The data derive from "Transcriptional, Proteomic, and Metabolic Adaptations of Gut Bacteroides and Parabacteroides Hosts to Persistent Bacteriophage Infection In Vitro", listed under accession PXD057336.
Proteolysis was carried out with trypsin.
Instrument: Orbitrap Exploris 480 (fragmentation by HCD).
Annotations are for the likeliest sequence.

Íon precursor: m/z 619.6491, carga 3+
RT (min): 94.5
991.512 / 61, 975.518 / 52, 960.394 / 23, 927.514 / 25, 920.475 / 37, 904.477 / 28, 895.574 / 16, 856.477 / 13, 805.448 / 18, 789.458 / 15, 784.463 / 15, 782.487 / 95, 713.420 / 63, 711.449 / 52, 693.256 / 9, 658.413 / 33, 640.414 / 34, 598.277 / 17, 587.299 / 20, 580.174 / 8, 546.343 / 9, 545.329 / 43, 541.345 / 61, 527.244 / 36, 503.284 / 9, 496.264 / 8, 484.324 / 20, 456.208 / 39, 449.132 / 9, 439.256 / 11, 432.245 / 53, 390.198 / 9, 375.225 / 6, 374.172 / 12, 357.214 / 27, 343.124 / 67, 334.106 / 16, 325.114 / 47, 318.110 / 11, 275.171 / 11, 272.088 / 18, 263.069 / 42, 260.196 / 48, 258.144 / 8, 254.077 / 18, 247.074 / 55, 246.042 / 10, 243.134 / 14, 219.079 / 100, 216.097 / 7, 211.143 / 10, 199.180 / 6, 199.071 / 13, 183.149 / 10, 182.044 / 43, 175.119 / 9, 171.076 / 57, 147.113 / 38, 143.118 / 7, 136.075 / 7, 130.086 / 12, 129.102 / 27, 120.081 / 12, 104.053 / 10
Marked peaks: y6 (713.420), y1 (147.113), y6^2 (357.214), y1-18 (129.102), b8 (960.394), y7 (784.463), b2 (243.134), y1-17 (130.086), b3 (374.172), y2 (275.171), M immonium (104.053), y4 (503.284), y3 (390.198), y2-17 (258.144)
Shortlist:
* IEMLENDDLAPLIDQK [probable, 90%]
Calculated mass: 1855.9237 Da | Error: +0.9 ppm | Matched intensity: 16% | Bonds covered: 9 of 15 | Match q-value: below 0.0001
Probable second peptide in the scan: DM(ox)ADMLLGDIK, 2+, precursor 619.29. Ions: y2 (260.196), b2 (263.069), b3 (334.106), y3 (375.225), y4 (432.245), b4 (449.132), y5 (545.329), b5 (580.174), y6 (658.413), b6 (693.256), y7 (789.458), y8 (904.477), y9 (975.518)